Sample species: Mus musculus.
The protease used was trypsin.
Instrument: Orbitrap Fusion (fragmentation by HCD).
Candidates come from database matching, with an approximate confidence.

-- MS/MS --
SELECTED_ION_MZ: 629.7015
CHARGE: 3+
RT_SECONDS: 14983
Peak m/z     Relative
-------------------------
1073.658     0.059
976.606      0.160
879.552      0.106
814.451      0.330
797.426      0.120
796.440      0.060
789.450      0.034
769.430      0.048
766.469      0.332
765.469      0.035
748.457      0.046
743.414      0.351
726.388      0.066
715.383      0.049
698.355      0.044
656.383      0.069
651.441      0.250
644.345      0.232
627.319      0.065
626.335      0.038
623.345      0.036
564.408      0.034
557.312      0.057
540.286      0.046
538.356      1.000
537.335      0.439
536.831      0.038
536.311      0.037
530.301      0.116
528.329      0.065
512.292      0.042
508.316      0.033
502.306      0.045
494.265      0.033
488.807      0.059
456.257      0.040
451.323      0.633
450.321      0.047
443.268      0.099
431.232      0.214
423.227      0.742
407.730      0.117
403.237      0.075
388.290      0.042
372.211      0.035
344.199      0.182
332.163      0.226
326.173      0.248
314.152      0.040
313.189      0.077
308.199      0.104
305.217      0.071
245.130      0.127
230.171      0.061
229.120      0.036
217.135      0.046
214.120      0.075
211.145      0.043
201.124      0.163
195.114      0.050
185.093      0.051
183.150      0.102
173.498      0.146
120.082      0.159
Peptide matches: {"SPFVVNVAPPLDLSK(tmtpro)": "99%"}
Mods: a TMTpro tag on K15
Mass error: -0.6 ppm
Intensity explained: 90%
Source protein: Filamin-C (Flnc, Q8VHX6)
Taxon: Mus musculus
Neutral mass: 1886.083 Da
Assigned peaks: y1 at 451.323; y2 at 538.356; y3 at 651.441; y4 at 766.469; y5 at 879.552; y6 at 976.606; y6++ at 488.807; y7 at 1073.658; y7++ at 537.335; b2 at 185.093; b3 at 332.163; b4 at 431.232; b5 at 530.301; b6 at 644.345; b7 at 743.414; b8 at 814.451; y4-H2O at 748.457; y7-H2O++ at 528.329; b3-H2O at 314.152; b5-H2O at 512.292; b6-H2O at 626.335; b6-NH3 at 627.319; b7-NH3 at 726.388; b8-H2O at 796.440; b8-NH3 at 797.426; a4 at 403.237; a5 at 502.306; int PL-CO at 183.150; int PP at 195.114; int LS at 201.124; int PL at 211.145; int VN at 214.120; int PF-CO at 217.135; int LD at 229.120; int PF at 245.130; int PPL at 308.199; int VVN at 313.189; int PLD at 326.173; int PFV at 344.199; int PPLD at 423.227; int PFVV at 443.268; int PPLDL at 536.311; int PFVVN at 557.312; int PPLDLS at 623.345; int PFVVNV at 656.383; imm F at 120.082; intact tag at 305.217